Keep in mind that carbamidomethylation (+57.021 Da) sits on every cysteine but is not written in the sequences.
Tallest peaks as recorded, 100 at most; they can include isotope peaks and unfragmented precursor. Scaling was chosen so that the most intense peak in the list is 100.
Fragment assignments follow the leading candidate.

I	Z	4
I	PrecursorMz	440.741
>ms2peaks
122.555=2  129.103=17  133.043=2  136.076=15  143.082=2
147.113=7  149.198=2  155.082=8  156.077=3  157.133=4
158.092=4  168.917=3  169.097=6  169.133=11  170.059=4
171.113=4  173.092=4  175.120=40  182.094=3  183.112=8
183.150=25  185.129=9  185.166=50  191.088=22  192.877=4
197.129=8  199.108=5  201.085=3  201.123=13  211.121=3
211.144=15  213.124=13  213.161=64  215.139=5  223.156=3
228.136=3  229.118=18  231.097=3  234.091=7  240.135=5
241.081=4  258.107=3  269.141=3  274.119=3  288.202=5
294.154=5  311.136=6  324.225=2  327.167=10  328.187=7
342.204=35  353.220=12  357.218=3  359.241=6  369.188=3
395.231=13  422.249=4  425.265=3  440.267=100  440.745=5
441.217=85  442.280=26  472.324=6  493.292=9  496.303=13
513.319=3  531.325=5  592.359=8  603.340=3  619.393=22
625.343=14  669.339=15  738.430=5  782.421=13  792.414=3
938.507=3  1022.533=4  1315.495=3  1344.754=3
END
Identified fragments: 175.120 y1 +R | 288.202 y2 +L | 425.265 y3 +H | 496.303 y4 +A | 625.343 y5 +E | 738.430 y6 +L | 938.507 y8 +AE | 169.097 b2 +PA | 422.249 b4 +RP | 493.292 b5 +A | 592.359 b6 +V | 1022.533 b10 | 158.092 y1-NH3 | 440.745 precursor^4+
Putative IDs:
#1 PARPAVTEAELEAHLR, 0.99
PTMs: none | Monoisotopic mass: 1758.9377 Da | Intensity explained: 14% | Bond coverage: 11 of 15 | Residues the ladder does not order: P1-A2, R3-P4, T7-E8, A9-E10

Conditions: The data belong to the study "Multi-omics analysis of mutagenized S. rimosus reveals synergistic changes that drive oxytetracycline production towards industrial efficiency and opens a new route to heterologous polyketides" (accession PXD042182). The specimen is from Streptomyces rimosus subsp. rimosus. Recorded for this sample: material: cells. Cleaved with trypsin. Run on Q Exactive HF. Peaks come from MaxQuant's processed lists, in which most multiply charged fragments are given as 1+.